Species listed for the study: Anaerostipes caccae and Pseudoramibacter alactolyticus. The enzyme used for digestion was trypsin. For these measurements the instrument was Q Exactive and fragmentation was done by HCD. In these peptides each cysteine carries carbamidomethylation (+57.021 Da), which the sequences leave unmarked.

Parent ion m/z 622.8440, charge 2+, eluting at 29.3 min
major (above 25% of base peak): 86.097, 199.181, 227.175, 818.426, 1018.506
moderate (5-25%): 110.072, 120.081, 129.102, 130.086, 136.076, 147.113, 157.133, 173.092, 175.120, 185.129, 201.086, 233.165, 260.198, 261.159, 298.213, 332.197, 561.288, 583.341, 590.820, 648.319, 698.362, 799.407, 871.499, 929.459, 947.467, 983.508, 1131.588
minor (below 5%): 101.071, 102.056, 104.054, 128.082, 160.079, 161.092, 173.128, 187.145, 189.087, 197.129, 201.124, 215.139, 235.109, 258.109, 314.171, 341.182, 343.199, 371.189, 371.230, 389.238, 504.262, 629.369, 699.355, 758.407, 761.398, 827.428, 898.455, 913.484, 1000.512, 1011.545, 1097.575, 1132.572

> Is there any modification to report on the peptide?
Modifications to report: none.

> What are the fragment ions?
- imm(L/I), 86.10
- imm(E), 102.06
- y1-H2O, 129.10
- y1-NH3, 130.09
- y1, 147.11
- internal LA-CO, 157.13
- internal AE-CO, 173.09
- internal LS-CO, 173.13
- internal LA, 185.13
- a2, 199.18
- internal AE, 201.09
- internal LS, 201.12
- b2, 227.18
- internal AEG, 258.11
- y2, 260.20
- b3, 298.21
- internal LAE, 314.17
- y3-H2O, 371.23
- y3, 389.24
- y4, 504.26
- y5, 561.29
- y6, 648.32
- y7, 761.40
- y8, 818.43
- y9-H2O, 929.46
- y9, 947.47
- y10, 1018.51
- y11, 1131.59

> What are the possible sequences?
ILAEGLSGDELK
Conf.: 0.99